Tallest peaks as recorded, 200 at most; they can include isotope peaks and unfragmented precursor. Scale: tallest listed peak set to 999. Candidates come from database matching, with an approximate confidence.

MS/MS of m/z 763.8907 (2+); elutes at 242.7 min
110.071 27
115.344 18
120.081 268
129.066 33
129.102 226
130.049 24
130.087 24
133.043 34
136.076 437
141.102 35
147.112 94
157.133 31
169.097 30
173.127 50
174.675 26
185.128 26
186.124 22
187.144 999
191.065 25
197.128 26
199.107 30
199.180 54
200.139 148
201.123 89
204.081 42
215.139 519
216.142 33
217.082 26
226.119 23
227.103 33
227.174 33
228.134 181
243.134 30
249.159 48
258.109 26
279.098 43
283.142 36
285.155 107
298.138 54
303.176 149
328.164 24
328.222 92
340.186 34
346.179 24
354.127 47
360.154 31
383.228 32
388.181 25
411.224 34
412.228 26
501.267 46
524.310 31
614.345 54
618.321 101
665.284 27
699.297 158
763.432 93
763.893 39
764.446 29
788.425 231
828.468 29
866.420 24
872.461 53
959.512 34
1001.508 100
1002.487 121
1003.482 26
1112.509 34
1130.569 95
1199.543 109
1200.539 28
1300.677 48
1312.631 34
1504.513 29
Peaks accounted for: y2 +DG = 191.065; y3 +Y = 354.127; y6 +PTF = 699.297; y10 = 1112.509; y11 +S = 1199.543; y12 +I = 1312.631; b2 +TI = 215.139; b3 +I = 328.222; b8 = 828.468; b2-H2O = 197.128; a2 = 187.144; internal IS-CO = 173.127; internal PT = 199.107; internal II-CO = 199.180; internal IS = 201.123; internal II = 227.174; internal YD = 279.098; internal SGDK = 388.181; immonium F = 120.081; immonium Y = 136.076; b2 M+1 = 216.142; y11 M+1 = 1200.539
Sequences that fit:
* TIISGDKLPTFYDG | 0.90
Modified residues: none
Formula: C70H107N15O23
Theoretical neutral mass: 1525.7664 Da
Error: +0.3 ppm
Explained intensity: 52%
Protein match: Proteasome subunit beta (TRIADDRAFT_37861, B3RZQ4)
Location: 216-229
Neutral mass: 1525.767 Da
Residues the ladder does not order: T1-I2, G5-L8, P9-F11, D13-G14

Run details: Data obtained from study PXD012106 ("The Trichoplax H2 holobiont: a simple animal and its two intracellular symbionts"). The sample was obtained from Trichoplax sp. H2. Metaproteomics of whole Trichoplax H2 animals hosting two intracellular bacterial symbionts. Pooled samples of 10 or 30 individuals were analysed to characterise symbiont physiology. No experimental contrast between conditions is designed. Recorded for this sample: material: whole animals. The protein sample was treated with trypsin for digestion. Spectra were recorded on Q Exactive using HCD fragmentation.